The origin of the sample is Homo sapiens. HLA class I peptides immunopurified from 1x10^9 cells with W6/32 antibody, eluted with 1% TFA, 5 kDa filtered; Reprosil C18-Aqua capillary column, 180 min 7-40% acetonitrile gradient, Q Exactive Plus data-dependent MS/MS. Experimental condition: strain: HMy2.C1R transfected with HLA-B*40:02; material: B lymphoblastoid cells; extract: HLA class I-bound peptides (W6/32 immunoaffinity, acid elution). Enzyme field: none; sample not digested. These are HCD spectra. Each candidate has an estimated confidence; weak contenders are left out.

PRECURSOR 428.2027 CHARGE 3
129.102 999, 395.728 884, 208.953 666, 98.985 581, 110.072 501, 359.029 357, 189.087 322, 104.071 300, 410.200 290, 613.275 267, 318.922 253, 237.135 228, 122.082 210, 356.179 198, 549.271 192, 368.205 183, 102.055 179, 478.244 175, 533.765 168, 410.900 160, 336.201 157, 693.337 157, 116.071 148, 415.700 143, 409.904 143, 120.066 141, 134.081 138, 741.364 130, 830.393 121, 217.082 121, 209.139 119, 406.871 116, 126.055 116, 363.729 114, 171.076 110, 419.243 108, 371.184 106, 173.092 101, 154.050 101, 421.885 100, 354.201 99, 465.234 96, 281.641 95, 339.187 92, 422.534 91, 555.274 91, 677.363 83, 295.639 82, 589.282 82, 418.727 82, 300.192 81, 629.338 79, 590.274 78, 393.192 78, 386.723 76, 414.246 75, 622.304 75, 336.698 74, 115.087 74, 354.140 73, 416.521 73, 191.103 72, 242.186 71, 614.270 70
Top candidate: SEHVHSQGRVM(+15.99), probability 99%
Mods: oxidation on M11 | Calculated monoisotopic mass: 1281.5884 Da | Intensity explained: 25% | Protein match: ER membrane protein complex subunit 1 (EMC1, Q8N766)
Identified fragments:
129.102 999 (n/a), 395.728 884 (n/a), 208.953 666 (n/a), 98.985 581 (n/a), 110.072 501 (immonium H), 359.029 357 (n/a), 189.087 322 (a2), 104.071 300 (n/a), 410.200 290 (n/a), 613.275 267 (n/a), 318.922 253 (n/a), 237.135 228 (n/a), 122.082 210 (n/a), 356.179 198 (y9+++), 549.271 192 (n/a), 368.205 183 (n/a), 102.055 179 (immonium E), 478.244 175 (y4), 533.765 168 (y9++), 410.900 160 (n/a), 336.201 157 (n/a), 693.337 157 (y6), 116.071 148 (n/a), 415.700 143 (y7++), 409.904 143 (n/a), 120.066 141 (n/a), 134.081 138 (n/a), 741.364 130 (n/a), 830.393 121 (y7), 217.082 121 (b2), 209.139 119 (n/a), 406.871 116 (precursor-CH4SO+++), 126.055 116 (n/a), 363.729 114 (n/a), 171.076 110 (n/a), 419.243 108 (n/a), 371.184 106 (n/a), 173.092 101 (n/a), 154.050 101 (n/a), 421.885 100 (n/a), 354.201 99 (n/a), 465.234 96 (y8++), 281.641 95 (n/a), 339.187 92 (n/a), 422.534 91 (precursor-NH3+++), 555.274 91 (n/a), 677.363 83 (n/a), 295.639 82 (b5++), 589.282 82 (y5-NH3), 418.727 82 (n/a), 300.192 81 (n/a), 629.338 79 (y6-CH4SO), 590.274 78 (b5), 393.192 78 (n/a), 386.723 76 (n/a), 414.246 75 (y4-CH4SO), 622.304 75 (n/a), 336.698 74 (n/a), 115.087 74 (n/a), 354.140 73 (b3), 416.521 73 (n/a), 191.103 72 (n/a), 242.186 71 (n/a), 614.270 70 (n/a)